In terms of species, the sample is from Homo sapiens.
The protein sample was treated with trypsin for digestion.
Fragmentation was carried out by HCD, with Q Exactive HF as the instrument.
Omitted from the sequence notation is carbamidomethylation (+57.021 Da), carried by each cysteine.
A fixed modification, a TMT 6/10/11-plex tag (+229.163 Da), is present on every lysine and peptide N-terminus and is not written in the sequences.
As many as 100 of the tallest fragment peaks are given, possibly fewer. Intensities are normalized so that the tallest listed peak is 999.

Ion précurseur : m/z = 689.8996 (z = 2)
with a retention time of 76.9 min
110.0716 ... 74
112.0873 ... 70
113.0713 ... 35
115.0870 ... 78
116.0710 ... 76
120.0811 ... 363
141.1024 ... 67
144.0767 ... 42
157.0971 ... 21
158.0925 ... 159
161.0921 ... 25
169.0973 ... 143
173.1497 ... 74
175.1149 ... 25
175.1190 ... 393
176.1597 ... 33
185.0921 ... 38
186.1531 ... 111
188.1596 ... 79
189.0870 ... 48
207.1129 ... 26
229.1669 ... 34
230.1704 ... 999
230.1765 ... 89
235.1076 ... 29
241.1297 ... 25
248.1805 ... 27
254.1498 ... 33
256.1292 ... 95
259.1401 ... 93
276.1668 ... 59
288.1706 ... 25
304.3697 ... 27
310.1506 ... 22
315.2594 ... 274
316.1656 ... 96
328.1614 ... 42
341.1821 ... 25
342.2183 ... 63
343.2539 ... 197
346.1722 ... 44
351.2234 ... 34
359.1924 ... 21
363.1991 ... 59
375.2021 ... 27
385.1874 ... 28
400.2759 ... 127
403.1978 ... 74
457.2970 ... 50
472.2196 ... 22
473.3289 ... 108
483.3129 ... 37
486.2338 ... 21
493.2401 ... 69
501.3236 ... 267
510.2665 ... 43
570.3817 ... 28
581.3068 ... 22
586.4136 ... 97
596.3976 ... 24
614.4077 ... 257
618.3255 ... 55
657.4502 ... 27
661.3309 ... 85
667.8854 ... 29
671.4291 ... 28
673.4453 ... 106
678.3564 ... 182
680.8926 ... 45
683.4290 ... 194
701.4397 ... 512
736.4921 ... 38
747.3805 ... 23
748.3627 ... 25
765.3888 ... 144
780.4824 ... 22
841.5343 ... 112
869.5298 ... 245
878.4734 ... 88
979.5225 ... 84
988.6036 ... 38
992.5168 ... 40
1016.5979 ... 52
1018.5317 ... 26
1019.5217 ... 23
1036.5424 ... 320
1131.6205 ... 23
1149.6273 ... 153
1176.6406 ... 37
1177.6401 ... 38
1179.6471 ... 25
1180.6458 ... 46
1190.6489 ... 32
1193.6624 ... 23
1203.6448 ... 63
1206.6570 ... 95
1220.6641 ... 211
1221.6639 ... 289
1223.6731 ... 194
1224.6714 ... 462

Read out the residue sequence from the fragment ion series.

With a charge of 2+, the precursor at m/z 689.8996 amounts to 1377.785 Da as a neutral molecule.

y series, reading in from the C-terminus, initial value water plus a proton (19.018):
y1 175.1190: +156.1012 = R
y2 276.1668: +101.0478 = T
y3 363.1991: +87.0323 = S
y4 510.2665: +147.0674 = F
y5 581.3068: +71.0403 = A
y6 678.3564: +97.0496 = P
y7 765.3888: +87.0324 = S
y8 878.4734: +113.0846 = L/I
y9 979.5225: +101.0491 = T
y10 1036.5424: +57.0199 = G
From: last y ion; to: whole peptide (MH+); difference: 342.25 = L/I with the terminal +229.16

b series, reading in from the N-terminus, initial value a proton (1.007):
b1 343.2539: +342.2466 = L/I with the terminal +229.16
b2 400.2759: +57.0220 = G
b3 501.3236: +101.0477 = T
b4 614.4077: +113.0841 = L/I
b5 701.4397: +87.0320 = S
b7 869.5298: +168.0901 = a gap consistent with A + P
b8 1016.5979: +147.0681 = F
The whole peptide (MH+ - H2O) lies 344.18 above the last b ion, matching an unassigned stretch

It matches LGTLSPAFSTR, which is 1377.782 Da by calculation. The masses do not tell L from I, so that choice is not read from the ladders.

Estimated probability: 99%
Explained peaks:
112.0873,imm(R-NH3)
120.0811,imm(F)
141.1024,int PA-CO
157.0971,int SP-CO
158.0925,y1-NH3
161.0921,int ST-CO
169.0973,int PA
175.1190,y1
185.0921,int SP
189.0870,int ST
207.1129,int FS-CO
230.1704,tag ion
235.1076,int FS
256.1292,int SPA
259.1401,y2-NH3
276.1668,y2
315.2594,a1
316.1656,int PAF
343.2539,b1
346.1722,y3-NH3
359.1924,int GTLS
363.1991,y3
400.2759,b2
403.1978,int SPAF
473.3289,a3
483.3129,b3-H2O
493.2401,y4-NH3
501.3236,b3
510.2665,y4
581.3068,y5
586.4136,a4
596.3976,b4-H2O
614.4077,b4
661.3309,y6-NH3
673.4453,a5
678.3564,y6
680.8926,p-H2O++
683.4290,b5-H2O
701.4397,b5
747.3805,y7-H2O
748.3627,y7-NH3
765.3888,y7
780.4824,b6-H2O
841.5343,a7
869.5298,b7
878.4734,y8
979.5225,y9
988.6036,a8
1016.5979,b8
1018.5317,y10-H2O
1019.5217,y10-NH3
1036.5424,y10